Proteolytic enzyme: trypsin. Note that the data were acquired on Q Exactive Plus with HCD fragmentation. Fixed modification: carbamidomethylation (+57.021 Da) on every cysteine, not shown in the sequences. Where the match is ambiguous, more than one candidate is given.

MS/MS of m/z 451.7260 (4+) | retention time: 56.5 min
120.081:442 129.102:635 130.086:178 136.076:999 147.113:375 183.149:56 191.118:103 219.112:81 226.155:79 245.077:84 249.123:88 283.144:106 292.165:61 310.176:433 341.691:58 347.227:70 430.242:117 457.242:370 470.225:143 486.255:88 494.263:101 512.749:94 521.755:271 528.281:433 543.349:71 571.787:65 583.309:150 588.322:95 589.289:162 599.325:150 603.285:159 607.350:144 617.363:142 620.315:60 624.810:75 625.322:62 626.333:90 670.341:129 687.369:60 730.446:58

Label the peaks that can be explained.
147.113 y1 +K, 310.176 y2 +Y, 457.242 y3 +F, 528.281 y4 +A, 599.325 y5 +A, 226.155 b2 +KP, 470.225 b4 +ED, 583.309 b5 +I, 670.341 b6 +S, 521.755 b9++ +KDE, 603.285 b10++ +Y, 129.102 y1-H2O, 130.086 y1-NH3, 292.165 y2-H2O, 512.749 b9-H2O++, 191.118 internal AF-CO, 219.112 internal AF, 245.077 internal ED, 120.081 imm F, 136.076 imm Y

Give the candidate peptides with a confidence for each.
KPEDISKDEYAAFYK
Confidence: 99%

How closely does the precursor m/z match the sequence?
Since the calculated m/z is 451.7254, the error works out to +1.2 ppm.

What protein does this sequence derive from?
Histidine kinase/HSP90-like ATPase domain-containing protein (AXG93_523s1080, A0A176VW23), residues 397 to 411 (shared; other genes: 1).